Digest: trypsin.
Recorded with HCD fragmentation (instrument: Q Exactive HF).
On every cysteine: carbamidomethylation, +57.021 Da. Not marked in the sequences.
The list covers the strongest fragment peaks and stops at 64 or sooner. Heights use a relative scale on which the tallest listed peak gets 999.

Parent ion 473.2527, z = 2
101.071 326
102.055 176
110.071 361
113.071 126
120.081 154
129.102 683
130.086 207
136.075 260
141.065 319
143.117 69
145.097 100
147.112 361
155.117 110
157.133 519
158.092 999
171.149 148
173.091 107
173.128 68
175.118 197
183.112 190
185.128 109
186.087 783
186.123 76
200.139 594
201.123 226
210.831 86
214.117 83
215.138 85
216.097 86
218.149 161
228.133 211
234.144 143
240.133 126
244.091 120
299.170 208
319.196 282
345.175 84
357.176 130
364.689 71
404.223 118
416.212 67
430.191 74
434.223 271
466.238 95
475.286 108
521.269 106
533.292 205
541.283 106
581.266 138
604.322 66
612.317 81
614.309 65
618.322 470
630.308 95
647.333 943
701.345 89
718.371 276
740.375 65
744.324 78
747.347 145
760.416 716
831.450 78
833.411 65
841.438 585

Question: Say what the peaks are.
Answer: [(147.11, "y1 +K"), (218.15, "y2 +A"), (319.20, "y3 +T"), (434.22, "y4 +D"), (533.29, "y5 +V"), (647.33, "y6 +N"), (760.42, "y7 +I"), (831.45, "y8 +A"), (186.09, "b2 +NA"), (299.17, "b3 +I"), (129.10, "y1-H2O"), (130.09, "y1-NH3"), (200.14, "y2-H2O"), (201.12, "y2-NH3"), (416.21, "y4-H2O"), (630.31, "y6-NH3"), (158.09, "a2"), (430.19, "internal-NVDT")]

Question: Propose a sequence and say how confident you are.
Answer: NAINVDTAK, 99%

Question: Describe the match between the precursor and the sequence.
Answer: m/z (calc) = 473.2536; error = -2.0 ppm.

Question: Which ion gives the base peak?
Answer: m/z 158.092 = a2; the first 2 residues (NA), charge 1+, minus CO.

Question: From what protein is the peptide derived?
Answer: Uncharacterized protein LOC116295133 (LOC116295133, A0A6P8I1G1, Actinia tenebrosa), residues 50 to 58.

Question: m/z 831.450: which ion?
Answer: The ion at m/z 831.450 is y8, corresponding to the last 8 residues (AINVDTAK), charge 1+.